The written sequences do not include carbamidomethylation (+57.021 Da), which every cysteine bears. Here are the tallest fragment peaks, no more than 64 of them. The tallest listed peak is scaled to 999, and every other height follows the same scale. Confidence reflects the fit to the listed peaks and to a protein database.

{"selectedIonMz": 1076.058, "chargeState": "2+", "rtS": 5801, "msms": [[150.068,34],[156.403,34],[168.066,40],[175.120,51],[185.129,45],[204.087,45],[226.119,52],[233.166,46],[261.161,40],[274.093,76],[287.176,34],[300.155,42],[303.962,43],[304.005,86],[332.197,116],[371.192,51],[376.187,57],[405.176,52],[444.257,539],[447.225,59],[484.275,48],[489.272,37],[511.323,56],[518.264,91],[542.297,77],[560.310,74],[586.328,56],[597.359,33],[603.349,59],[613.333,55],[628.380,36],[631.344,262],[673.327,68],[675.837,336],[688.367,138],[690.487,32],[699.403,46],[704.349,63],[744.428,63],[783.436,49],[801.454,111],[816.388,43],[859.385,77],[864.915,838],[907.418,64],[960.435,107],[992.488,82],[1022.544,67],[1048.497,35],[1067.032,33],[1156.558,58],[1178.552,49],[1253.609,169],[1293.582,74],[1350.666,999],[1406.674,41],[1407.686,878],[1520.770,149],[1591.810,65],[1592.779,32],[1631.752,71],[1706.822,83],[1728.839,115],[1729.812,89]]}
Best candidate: ALFLDALGPPPVTGEGGDP[Oxidation]GVR (0.70)
Measured neutral mass: 2150.101 Da
Ion assignments:
1350.67 → y_14
1407.69 → y_15
444.26 → y_4
675.84 → y_14^2
631.34 → b_6
1253.61 → y_13
1520.77 → y_16
332.20 → b_3
801.45 → b_8
960.44 → y_10
1706.82 → y_18
542.30 → b_5-18
859.39 → y_9
560.31 → b_5
673.33 → y_7
1591.81 → y_17
704.35 → y_15^2
744.43 → b_7
447.23 → FLDA internal
603.35 → a_6
1156.56 → y_12
376.19 → FLD internal
613.33 → b_6-18
175.12 → y_1
783.44 → b_8-18
233.17 → LF-28 internal
185.13 → b_2
300.16 → LDA internal
261.16 → LF internal
489.27 → LFLD internal

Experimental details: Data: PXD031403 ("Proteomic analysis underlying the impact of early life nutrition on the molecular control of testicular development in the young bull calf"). Source organism: Bos taurus. Sample conditions: material: testes parenchyma. Cleavage enzyme: trypsin. The measurements used Q Exactive as the mass spectrometer and HCD for fragmentation.